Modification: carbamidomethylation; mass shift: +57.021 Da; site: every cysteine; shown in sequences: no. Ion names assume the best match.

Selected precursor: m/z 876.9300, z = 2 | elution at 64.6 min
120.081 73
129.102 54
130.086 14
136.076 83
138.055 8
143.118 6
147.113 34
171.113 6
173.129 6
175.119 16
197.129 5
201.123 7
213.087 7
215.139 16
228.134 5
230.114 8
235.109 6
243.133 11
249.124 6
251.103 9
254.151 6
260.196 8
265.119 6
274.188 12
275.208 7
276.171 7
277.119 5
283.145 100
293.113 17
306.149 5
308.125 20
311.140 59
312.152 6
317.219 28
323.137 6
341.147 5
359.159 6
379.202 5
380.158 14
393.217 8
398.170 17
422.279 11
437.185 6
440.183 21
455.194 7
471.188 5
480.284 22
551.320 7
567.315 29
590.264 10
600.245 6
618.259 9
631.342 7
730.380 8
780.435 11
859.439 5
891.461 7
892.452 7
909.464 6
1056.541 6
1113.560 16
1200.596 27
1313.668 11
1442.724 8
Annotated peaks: y1 = 147.113, y2 = 275.208, y3 = 422.279, y4 = 551.320, y6 = 780.435, y7 = 909.464, y8 = 1056.541, y9 = 1113.560, y10 = 1200.596, y11 = 1313.668, y12 = 1442.724, b2 = 311.140, b3 = 440.183, y1-H2O = 129.102, y1-NH3 = 130.086, y7-H2O = 891.461, y7-NH3 = 892.452, a2 = 283.145, internal LS-CO = 173.129, internal LS = 201.123, internal EL-CO = 215.139, internal TQ = 230.114, internal EL = 243.133, internal FE-CO = 249.124, internal YE-CO = 265.119, internal FK = 276.171, internal FE = 277.119, internal YE = 293.113, internal ETQ-H2O = 341.147, internal ETQ = 359.159, F immonium = 120.081, Y immonium = 136.076
Peptide call: FYELSGFETQEFKK, secure
Modified residues: none
Formula: C83H117N17O25
Calculated monoisotopic mass: 1751.8407 Da
Error: +2.7 ppm
Explained intensity: 68%
Bond coverage: 11 of 13
From protein: Trk system potassium uptake protein TrkA (trkA, Q73RK1)
Residues: 219-232
Species: Treponema denticola
Precursor neutral mass: 1751.845 Da
Residues the ladder does not order: F1-Y2, T9-Q10

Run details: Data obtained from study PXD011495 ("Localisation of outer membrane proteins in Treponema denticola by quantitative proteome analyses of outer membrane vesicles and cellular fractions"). The analysed material came from Treponema denticola ATCC 35405. Recorded for this sample: strain: ATCC 35405. Enzyme used for proteolysis: trypsin. Peptides were fragmented with HCD and the spectra were recorded on Q Exactive.